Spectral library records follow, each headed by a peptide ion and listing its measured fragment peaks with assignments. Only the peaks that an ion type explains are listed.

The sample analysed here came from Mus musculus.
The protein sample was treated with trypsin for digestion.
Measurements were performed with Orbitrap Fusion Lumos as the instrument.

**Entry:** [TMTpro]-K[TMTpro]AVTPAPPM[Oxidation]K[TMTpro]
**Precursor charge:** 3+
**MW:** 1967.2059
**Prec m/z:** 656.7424
m/z=1176.7587, rel_int=502, ann=b6 | m/z=1008.6702, rel_int=606, ann=b4 | m/z=960.5489, rel_int=65, ann=y6 | m/z=907.6234, rel_int=413, ann=b3 | m/z=896.5488, rel_int=83, ann=y6-64 | m/z=879.6282, rel_int=98, ann=a3 |
m/z=808.5540, rel_int=237, ann=b2 | m/z=799.4993, rel_int=74, ann=y5-64 | m/z=792.4603, rel_int=633, ann=y4 | m/z=737.5158, rel_int=100, ann=b1 | m/z=728.4625, rel_int=1000, ann=y4-64 | m/z=695.4078, rel_int=316, ann=y3 |
m/z=631.4093, rel_int=409, ann=y3-64 | m/z=534.3576, rel_int=86, ann=y2-64 | m/z=451.3202, rel_int=445, ann=y1 | m/z=305.2141, rel_int=355, ann=intact tag
Confidence: 0.99

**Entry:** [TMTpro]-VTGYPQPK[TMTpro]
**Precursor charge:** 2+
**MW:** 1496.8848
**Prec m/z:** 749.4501
m/z=1094.6112, rel_int=66, ann=y7 | m/z=993.5691, rel_int=53, ann=y6 | m/z=950.5242, rel_int=199, ann=b6 | m/z=936.5380, rel_int=34, ann=y5 | m/z=922.5308, rel_int=54, ann=a6 | m/z=773.4824, rel_int=507, ann=y4 |
m/z=755.4749, rel_int=29, ann=y4-18 | m/z=725.4134, rel_int=430, ann=b4 | m/z=697.4191, rel_int=279, ann=a4 | m/z=659.4044, rel_int=50, ann=y3-17 | m/z=658.4219, rel_int=25, ann=y3-18 | m/z=562.3509, rel_int=229, ann=b3 |
m/z=548.3718, rel_int=1000, ann=y2 | m/z=505.3296, rel_int=97, ann=b2 | m/z=451.3188, rel_int=61, ann=y1 | m/z=404.2822, rel_int=339, ann=b1 | m/z=376.2869, rel_int=142, ann=a1 | m/z=305.2137, rel_int=168, ann=intact tag |
m/z=226.1179, rel_int=51, ann=int(PQ) | m/z=136.0754, rel_int=30, ann=immonium Y
Confidence: 0.99

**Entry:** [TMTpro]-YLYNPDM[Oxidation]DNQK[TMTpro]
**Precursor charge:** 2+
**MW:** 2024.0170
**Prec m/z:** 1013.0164
m/z=1493.7632, rel_int=122, ann=y10-64 | m/z=1281.5981, rel_int=86, ann=y8 | m/z=1268.6053, rel_int=130, ann=b8-64 | m/z=1217.6061, rel_int=191, ann=y8-64 | m/z=1167.5640, rel_int=230, ann=y7 | m/z=1103.5635, rel_int=451, ann=y7-64 |
m/z=1070.5476, rel_int=246, ann=b6 | m/z=891.4833, rel_int=219, ann=y5-64 | m/z=858.4685, rel_int=743, ann=b4 | m/z=830.4717, rel_int=104, ann=a4 | m/z=808.4465, rel_int=177, ann=y4 | m/z=744.4247, rel_int=500, ann=b3 |
m/z=716.4310, rel_int=214, ann=a3 | m/z=693.4203, rel_int=463, ann=y3 | m/z=581.3613, rel_int=737, ann=b2 | m/z=579.3786, rel_int=207, ann=y2 | m/z=553.3689, rel_int=137, ann=a2 | m/z=468.2775, rel_int=1000, ann=b1 |
m/z=451.3191, rel_int=484, ann=y1 | m/z=440.2821, rel_int=584, ann=a1 | m/z=305.2140, rel_int=326, ann=intact tag
Confidence: 0.99

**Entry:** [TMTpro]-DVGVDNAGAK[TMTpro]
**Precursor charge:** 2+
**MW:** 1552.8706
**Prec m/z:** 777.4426
m/z=1134.6387, rel_int=488, ann=y9 | m/z=1117.6139, rel_int=58, ann=y9-17 | m/z=1103.5608, rel_int=410, ann=b9 | m/z=1075.5667, rel_int=111, ann=a9 | m/z=1035.5718, rel_int=468, ann=y8 | m/z=1018.5449, rel_int=53, ann=y8-17 |
m/z=978.5504, rel_int=148, ann=y7 | m/z=975.5024, rel_int=540, ann=b7 | m/z=947.5094, rel_int=56, ann=a7 | m/z=904.4660, rel_int=629, ann=b6 | m/z=876.4650, rel_int=118, ann=a6 | m/z=650.4140, rel_int=498, ann=y4 |
m/z=579.3764, rel_int=416, ann=y3 | m/z=576.3285, rel_int=218, ann=b3 | m/z=561.3651, rel_int=60, ann=y3-18 | m/z=519.3076, rel_int=348, ann=b2 | m/z=491.3131, rel_int=120, ann=a2 | m/z=451.3181, rel_int=787, ann=y1 |
m/z=420.2401, rel_int=1000, ann=b1 | m/z=305.2132, rel_int=347, ann=intact tag
Confidence: 0.95

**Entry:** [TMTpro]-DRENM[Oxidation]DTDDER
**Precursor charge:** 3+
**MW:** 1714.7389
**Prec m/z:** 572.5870
m/z=1412.5879, rel_int=122, ann=b9 | m/z=1348.5905, rel_int=421, ann=b9-64 | m/z=1297.5577, rel_int=56, ann=b8 | m/z=1233.5605, rel_int=100, ann=b8-64 | m/z=1081.4907, rel_int=32, ann=b6 | m/z=1076.4158, rel_int=21, ann=y9-64 |
m/z=1017.4899, rel_int=96, ann=b6-64 | m/z=947.3674, rel_int=23, ann=y8-64 | m/z=833.3264, rel_int=27, ann=y7-64 | m/z=802.3993, rel_int=31, ann=b4-17 | m/z=750.2891, rel_int=67, ann=y6 | m/z=688.3555, rel_int=38, ann=b3-17 |
m/z=635.2604, rel_int=111, ann=y5 | m/z=559.3157, rel_int=20, ann=b2-17 | m/z=534.2140, rel_int=49, ann=y4 | m/z=420.2400, rel_int=53, ann=b1 | m/z=419.1872, rel_int=116, ann=y3 | m/z=353.1960, rel_int=24, ann=b3^2 |
m/z=304.1607, rel_int=1000, ann=y2 | m/z=288.6732, rel_int=19, ann=b2^2 | m/z=286.1503, rel_int=39, ann=y2-18 | m/z=245.0759, rel_int=21, ann=int(DE) | m/z=175.1185, rel_int=239, ann=y1 | m/z=158.0918, rel_int=43, ann=y1-17 |
m/z=112.0867, rel_int=39, ann=immonium R-17
Confidence: 0.99

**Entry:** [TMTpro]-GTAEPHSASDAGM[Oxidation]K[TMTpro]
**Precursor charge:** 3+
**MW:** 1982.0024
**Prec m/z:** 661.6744
m/z=1320.6461, rel_int=65, ann=y10 | m/z=1257.6006, rel_int=205, ann=b10 | m/z=1086.5364, rel_int=127, ann=y8 | m/z=1068.5232, rel_int=37, ann=y8-18 | m/z=1055.5377, rel_int=97, ann=b8 | m/z=1037.5305, rel_int=173, ann=b8-18 |
m/z=1022.5410, rel_int=172, ann=y8-64 | m/z=999.5051, rel_int=88, ann=y7 | m/z=935.5073, rel_int=108, ann=y7-64 | m/z=928.4697, rel_int=111, ann=y6 | m/z=897.4714, rel_int=338, ann=b6 | m/z=869.4762, rel_int=113, ann=a6 |
m/z=864.4721, rel_int=135, ann=y6-64 | m/z=841.4379, rel_int=59, ann=y5 | m/z=777.4429, rel_int=92, ann=y5-64 | m/z=760.4121, rel_int=133, ann=b5 | m/z=726.4123, rel_int=106, ann=y4 | m/z=693.3320, rel_int=116, ann=b12^2 |
m/z=664.8210, rel_int=98, ann=b11^2 | m/z=663.3604, rel_int=1000, ann=b4 | m/z=655.3746, rel_int=141, ann=y3 | m/z=651.8176, rel_int=50, ann=y10-18^2 | m/z=635.3665, rel_int=104, ann=a4 | m/z=620.2973, rel_int=49, ann=b10-18^2 |
m/z=598.3545, rel_int=67, ann=y2 | m/z=595.2457, rel_int=72, ann=int(PHSASD) | m/z=591.3765, rel_int=199, ann=y3-64 | m/z=571.7883, rel_int=60, ann=b9^2 | m/z=562.7853, rel_int=67, ann=b9-18^2 | m/z=534.3574, rel_int=52, ann=y2-64 |
m/z=534.3176, rel_int=158, ann=b3 | m/z=492.7550, rel_int=227, ann=b7^2 | m/z=483.7496, rel_int=111, ann=b7-18^2 | m/z=451.3181, rel_int=386, ann=y1 | m/z=305.2127, rel_int=85, ann=intact tag | m/z=235.1179, rel_int=164, ann=int(PH) |
m/z=225.0968, rel_int=47, ann=int(HS) | m/z=207.1230, rel_int=129, ann=int(PH-28) | m/z=110.0714, rel_int=136, ann=immonium H
Confidence: 0.99